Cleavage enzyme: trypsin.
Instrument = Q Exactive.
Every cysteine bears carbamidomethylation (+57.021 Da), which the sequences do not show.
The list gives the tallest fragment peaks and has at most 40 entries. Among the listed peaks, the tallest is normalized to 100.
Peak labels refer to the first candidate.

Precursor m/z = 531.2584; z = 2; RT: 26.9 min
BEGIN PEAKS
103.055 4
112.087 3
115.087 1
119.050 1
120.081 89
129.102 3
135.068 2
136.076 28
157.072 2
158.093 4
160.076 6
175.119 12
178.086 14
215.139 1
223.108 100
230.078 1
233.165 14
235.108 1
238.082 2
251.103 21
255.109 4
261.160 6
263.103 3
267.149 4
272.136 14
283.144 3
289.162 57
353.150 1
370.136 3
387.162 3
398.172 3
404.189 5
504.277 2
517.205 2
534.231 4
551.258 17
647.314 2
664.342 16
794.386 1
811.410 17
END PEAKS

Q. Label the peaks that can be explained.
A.
223.108  a2
120.081  immonium F
289.162  y2
136.076  immonium Y
251.103  b2
551.258  y4
811.410  y6
664.342  y5
233.165  int(FL-CO)
272.136  y2-NH3
175.119  y1
261.160  int(FL)
404.189  y3
158.093  y1-NH3
534.231  y4-NH3
387.162  y3-NH3
112.087  immonium R-NH3
263.103  int(FD)
398.172  b3
647.314  y5-NH3
794.386  y6-NH3
235.108  int(FD-CO)
230.078  int(DN)

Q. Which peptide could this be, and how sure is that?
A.
  SYFLFDNR (almost certain, 99%)

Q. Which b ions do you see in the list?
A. b2 and b3.

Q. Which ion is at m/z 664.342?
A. Peak m/z 664.342 -> y5: the last 5 residues (LFDNR), charge 1+.

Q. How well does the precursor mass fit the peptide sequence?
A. The theoretical m/z is 531.2562, which gives an error of +4.2 ppm.